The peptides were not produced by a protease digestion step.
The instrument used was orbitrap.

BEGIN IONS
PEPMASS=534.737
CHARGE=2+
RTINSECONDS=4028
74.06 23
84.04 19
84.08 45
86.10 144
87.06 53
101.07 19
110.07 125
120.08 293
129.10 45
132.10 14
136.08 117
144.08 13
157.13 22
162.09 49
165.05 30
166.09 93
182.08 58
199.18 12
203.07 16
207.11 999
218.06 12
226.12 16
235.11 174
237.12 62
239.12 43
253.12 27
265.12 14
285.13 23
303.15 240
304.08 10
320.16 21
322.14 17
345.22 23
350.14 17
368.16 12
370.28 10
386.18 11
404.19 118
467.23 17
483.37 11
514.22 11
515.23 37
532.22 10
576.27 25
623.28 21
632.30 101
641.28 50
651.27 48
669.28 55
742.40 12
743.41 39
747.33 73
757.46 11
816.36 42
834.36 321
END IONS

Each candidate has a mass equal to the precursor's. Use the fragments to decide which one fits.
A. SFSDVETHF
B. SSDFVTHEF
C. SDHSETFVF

A
The b and y ions that match come to 8 for A, 2 for B and 2 for C.

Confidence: 99%
Fragment annotation: 166.09 (y1), 303.15 (y2), 404.19 (y3), 632.30 (y5), 747.33 (y6), 834.36 (y7), 235.11 (b2), 322.14 (b3), 285.13 (y2-H2O), 386.18 (y3-H2O), 515.23 (y4-H2O), 816.36 (y7-H2O), 207.11 (a2), 203.07 (internal SD), 239.12 (internal TH), 350.14 (internal ETH-H2O), 368.16 (internal ETH), 467.23 (internal VETH), 74.06 (imm T), 84.04 (imm E-H2O), 110.07 (imm H), 120.08 (imm F)